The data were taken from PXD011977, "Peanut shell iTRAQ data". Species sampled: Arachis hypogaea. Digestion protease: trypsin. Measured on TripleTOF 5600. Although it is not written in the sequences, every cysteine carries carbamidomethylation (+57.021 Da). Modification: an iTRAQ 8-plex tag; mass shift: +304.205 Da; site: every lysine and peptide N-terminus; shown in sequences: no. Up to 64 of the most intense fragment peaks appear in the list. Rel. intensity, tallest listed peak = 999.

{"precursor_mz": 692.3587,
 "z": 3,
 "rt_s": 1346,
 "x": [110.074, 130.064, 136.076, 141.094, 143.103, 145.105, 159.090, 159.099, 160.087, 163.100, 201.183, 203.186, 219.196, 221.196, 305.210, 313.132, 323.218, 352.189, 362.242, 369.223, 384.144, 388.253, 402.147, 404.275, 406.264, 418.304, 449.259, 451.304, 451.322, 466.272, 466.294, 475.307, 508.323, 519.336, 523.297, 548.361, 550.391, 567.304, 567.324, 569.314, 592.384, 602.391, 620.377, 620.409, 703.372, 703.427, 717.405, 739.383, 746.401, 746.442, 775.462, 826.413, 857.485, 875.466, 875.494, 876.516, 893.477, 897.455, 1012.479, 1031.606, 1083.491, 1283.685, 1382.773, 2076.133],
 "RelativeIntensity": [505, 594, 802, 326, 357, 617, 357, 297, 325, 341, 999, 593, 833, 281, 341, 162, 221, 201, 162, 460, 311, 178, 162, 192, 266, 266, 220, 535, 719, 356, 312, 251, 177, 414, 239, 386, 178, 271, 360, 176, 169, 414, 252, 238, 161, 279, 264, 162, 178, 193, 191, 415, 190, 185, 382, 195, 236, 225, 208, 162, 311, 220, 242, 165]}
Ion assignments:
| m/z | ion |
|---|---|
| 369.223 | y3 |
| 466.272 | y4 |
| 567.324 | y5 |
| 739.383 | y7 |
| 826.413 | y8 |
| 897.455 | y9 |
| 1012.479 | y10 |
| 1083.491 | y11 |
| 406.264 | b1 |
| 519.336 | b2 |
| 449.259 | y4-NH3 |
| 602.391 | b3-H2O |
| 875.494 | b5-H2O |
| 159.090 | immonium W |
Candidate: TLTWSVADASGDTPPPR, 99%
Modified residues: only the fixed ones | Chemical formula: C84[13C]7H143N24[15N]O30 | Calculated monoisotopic mass: 2074.0638 Da | Intensity explained: 22% | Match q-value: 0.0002 | Protein: Nitrile-specifier protein (Ahy_B04g068970, A0A444ZBG5) | Protein's organism: Arachis hypogaea | Precursor neutral mass: 2074.054 Da | Order taken from the database: T3-V6, G11-D12, P15-R17